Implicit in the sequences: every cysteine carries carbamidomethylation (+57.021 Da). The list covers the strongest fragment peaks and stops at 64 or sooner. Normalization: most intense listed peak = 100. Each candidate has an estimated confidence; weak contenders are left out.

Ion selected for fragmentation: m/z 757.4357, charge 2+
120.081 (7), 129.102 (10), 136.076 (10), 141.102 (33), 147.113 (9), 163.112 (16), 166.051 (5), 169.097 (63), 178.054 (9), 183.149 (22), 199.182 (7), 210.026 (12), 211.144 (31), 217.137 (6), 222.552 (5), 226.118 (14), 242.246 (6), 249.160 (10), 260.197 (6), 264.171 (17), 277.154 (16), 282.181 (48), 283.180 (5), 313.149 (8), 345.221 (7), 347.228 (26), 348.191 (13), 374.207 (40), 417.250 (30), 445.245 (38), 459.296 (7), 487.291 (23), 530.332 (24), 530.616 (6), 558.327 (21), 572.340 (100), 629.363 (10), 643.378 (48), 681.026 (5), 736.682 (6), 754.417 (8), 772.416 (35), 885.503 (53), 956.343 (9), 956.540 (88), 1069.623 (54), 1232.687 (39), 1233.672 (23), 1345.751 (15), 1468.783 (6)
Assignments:
mz,ion
129.10,y1-H2O
136.08,immonium Y
141.10,a2
147.11,y1
169.10,b2
183.15,PL-CO internal
211.14,PL internal
226.12,PQ internal
249.16,LY-CO internal
260.20,y2
264.17,b3-H2O
277.15,LY internal
282.18,b3
313.15,PQS internal
347.23,y3
348.19,YLA internal
374.21,PLY internal
417.25,a4
445.25,b4
487.29,PLYL internal
530.33,a5
558.33,b5
572.34,y5
629.36,b6
643.38,y6
772.42,y7
885.50,y8
956.54,y9
1069.62,y10
1232.69,y11
Best hit: APLYLALEAPQSLK 99%
Modified residues: none
Intensity explained: 85%
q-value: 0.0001
Precursor neutral mass: 1512.857 Da
Order not fixed by the main ion series: A1-P2, P10-Q11

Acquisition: Digestion was done with trypsin. Instrument: Q Exactive (fragmentation by HCD).